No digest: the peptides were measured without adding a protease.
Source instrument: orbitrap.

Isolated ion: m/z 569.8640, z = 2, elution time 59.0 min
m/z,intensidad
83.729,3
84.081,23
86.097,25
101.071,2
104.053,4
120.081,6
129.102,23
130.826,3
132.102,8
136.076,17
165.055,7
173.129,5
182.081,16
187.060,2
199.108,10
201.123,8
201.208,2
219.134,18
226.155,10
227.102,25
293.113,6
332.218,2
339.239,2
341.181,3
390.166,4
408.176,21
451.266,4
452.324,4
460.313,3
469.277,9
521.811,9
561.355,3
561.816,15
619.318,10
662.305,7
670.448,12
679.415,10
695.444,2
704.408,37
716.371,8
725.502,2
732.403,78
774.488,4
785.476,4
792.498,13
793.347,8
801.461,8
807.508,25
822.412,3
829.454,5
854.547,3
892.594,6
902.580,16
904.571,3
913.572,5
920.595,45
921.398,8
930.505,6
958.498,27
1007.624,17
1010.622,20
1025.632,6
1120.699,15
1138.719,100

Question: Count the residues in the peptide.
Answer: A total of 10 residues.

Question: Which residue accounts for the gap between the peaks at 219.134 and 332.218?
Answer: Measured gap 113.084 versus residue mass 113.084: a match to leucine or isoleucine (L/I).

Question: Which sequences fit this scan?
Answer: KPKDPLKISL
Probability: 99%

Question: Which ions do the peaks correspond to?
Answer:
parent	1138.719
b(8)	920.595
b(7)	807.508
immonium L/I	86.097
immonium K-NH3	84.081
y(9)	1010.622
y(2)	219.134
b(9)	1007.624
b(8)-H2O	902.580
y(6)	670.448
b(6)	679.415
b(2)	226.155
b(4)	469.277
y(2)-H2O	201.123
y(1)	132.102
a(8)	892.594
y(8)	913.572
b(4)-H2O	451.266
PLKI internal	452.324
y(7)	785.476
PKD internal	341.181
y(4)	460.313
parent-NH3++	561.355
y(3)	332.218
PLK internal	339.239
Probable co-eluting peptide: YLRDALPEY, charge 2, m/z 570.29; its peaks: y(1) 182.081, y(3) 408.176, b(5) 619.318, b(6) 732.403, b(7) 829.454, b(8) 958.498